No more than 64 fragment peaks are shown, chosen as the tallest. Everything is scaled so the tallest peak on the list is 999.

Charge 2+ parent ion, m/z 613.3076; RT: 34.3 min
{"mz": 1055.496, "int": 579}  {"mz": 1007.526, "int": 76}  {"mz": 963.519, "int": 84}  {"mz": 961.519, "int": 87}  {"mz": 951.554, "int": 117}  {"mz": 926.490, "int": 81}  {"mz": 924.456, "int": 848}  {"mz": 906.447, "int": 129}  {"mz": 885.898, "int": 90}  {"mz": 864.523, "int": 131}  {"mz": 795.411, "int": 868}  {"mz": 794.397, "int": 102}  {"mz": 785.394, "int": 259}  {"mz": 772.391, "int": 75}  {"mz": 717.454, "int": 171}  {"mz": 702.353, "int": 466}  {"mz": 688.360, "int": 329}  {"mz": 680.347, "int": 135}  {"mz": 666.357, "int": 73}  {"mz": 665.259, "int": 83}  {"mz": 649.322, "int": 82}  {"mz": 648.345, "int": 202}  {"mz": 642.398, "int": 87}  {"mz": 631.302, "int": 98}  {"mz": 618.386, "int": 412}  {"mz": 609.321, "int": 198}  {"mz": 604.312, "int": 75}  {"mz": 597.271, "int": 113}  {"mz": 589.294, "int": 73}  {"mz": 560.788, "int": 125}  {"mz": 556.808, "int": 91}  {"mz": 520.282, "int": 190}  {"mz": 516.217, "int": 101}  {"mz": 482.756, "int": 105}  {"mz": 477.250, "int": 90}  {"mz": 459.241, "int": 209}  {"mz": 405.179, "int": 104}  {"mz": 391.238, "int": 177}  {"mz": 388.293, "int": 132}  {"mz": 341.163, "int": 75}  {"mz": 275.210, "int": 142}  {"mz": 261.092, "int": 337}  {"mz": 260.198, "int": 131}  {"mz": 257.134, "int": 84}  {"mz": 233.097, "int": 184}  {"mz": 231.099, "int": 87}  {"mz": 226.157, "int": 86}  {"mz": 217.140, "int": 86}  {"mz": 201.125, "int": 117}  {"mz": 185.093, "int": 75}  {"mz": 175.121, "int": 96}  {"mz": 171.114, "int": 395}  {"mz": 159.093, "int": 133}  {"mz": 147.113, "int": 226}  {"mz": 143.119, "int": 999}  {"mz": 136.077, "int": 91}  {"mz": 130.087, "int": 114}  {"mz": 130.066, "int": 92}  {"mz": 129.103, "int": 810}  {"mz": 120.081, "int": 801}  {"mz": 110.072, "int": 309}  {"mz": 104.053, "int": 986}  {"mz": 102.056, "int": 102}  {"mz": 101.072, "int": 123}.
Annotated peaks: [(147.113, "y1+ +K"), (260.198, "y2+ +L"), (391.238, "y3+ +M"), (520.282, "y4+ +E"), (648.345, "y5+ +Q"), (795.411, "y6+ +F"), (924.456, "y7+ +E"), (1055.496, "y8+ +M"), (171.114, "b2+ +GL"), (129.103, "y1-H2O+"), (130.087, "y1-NH3+"), (906.447, "y7-H2O+"), (143.119, "a2+"), (233.097, "ME-CO internal"), (261.092, "ME internal"), (405.179, "EFQ internal"), (101.072, "imm(Q)"), (102.056, "imm(E)"), (104.053, "imm(M)"), (120.081, "imm(F)")]
Suggested sequence: GLMEFQEMLK (99%)
Modified residues: none
Calculated monoisotopic mass: 1224.5883 Da
Precursor error: +10.1 ppm
Intensity explained: 59%
Source protein: PrkA serine protein kinase C-terminal domain (DEACI_1900, A0A8S0XBH5)
Protein positions: 249-258
Neutral mass: 1224.601 Da
Residues the ladder does not order: G1-L2
Probable co-eluting peptide: TPKLDELEHGPWPSFVTEIKK [z=4] - y2+ 275.210, y3+ 388.293, y5+ 618.386, y6+ 717.454, y7+ 864.523, b8+ 926.490, y8+ 951.554

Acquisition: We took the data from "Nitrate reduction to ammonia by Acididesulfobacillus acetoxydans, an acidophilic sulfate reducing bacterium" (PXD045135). The specimen is from Acididesulfobacillus acetoxydans. Protease for the digest: trypsin. Mass spectrometer Orbitrap Exploris 480, fragmentation HCD.